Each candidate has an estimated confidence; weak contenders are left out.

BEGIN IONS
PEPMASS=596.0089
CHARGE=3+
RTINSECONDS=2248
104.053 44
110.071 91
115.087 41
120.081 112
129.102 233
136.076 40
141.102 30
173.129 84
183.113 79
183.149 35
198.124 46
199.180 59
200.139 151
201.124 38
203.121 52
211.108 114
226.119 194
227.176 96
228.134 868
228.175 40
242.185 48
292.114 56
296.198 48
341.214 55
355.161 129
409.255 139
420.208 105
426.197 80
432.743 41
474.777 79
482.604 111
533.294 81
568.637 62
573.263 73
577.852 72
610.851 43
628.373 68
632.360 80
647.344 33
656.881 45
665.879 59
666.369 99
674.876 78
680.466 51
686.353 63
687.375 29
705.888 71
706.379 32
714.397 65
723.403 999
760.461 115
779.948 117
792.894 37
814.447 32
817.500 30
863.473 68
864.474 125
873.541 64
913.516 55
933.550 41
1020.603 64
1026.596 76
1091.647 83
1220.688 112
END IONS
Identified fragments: [(292.114, "y3 +TGD"), (420.208, "y4 +K"), (533.294, "y5 +L"), (632.360, "y6 +V"), (760.461, "y7 +K"), (873.541, "y8 +I"), (1020.603, "y9 +F"), (1091.647, "y10 +A"), (1220.688, "y11 +E"), (610.851, "y11++"), (674.876, "y12++ +Q"), (723.403, "y13++ +P"), (482.604, "y13+++"), (779.948, "y14++ +I"), (228.134, "b2 +IN"), (341.214, "b3 +I"), (665.879, "y12-H2O++"), (666.369, "y12-NH3++"), (714.397, "y13-H2O++"), (211.108, "b2-NH3"), (200.139, "a2"), (198.124, "int PQ-CO"), (226.119, "int PQ"), (242.185, "int IK"), (355.161, "int PQE"), (426.197, "int PQEA"), (573.263, "int PQEAF"), (686.353, "int PQEAFI"), (120.081, "Imm-F")]
Peptide call: INIPQEAFIKVLKTGD
Certainty: 99%
Modified residues: none
Formula: C82H136N20O24
Monoisotopic mass: 1785.0036 Da
Error: +0.7 ppm
Backbone bonds with an ion: 12 of 15
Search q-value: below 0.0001
From protein: Elongation factor 4 (lepA, B2UQX7)
Taxon: Akkermansia muciniphila
Residues the ladder does not order: I1-N2, T14-D16

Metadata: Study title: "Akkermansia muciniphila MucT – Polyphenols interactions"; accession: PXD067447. Sample organism: Akkermansia muciniphila ATCC BAA-835. Conditions of this sample: strain: MucT (ATCC BAA-835); material: cells; medium: basal medium; treatment: vehicle control; time: 12 h. The protein sample was treated with trypsin for digestion. Measured on Orbitrap Exploris 480 (HCD).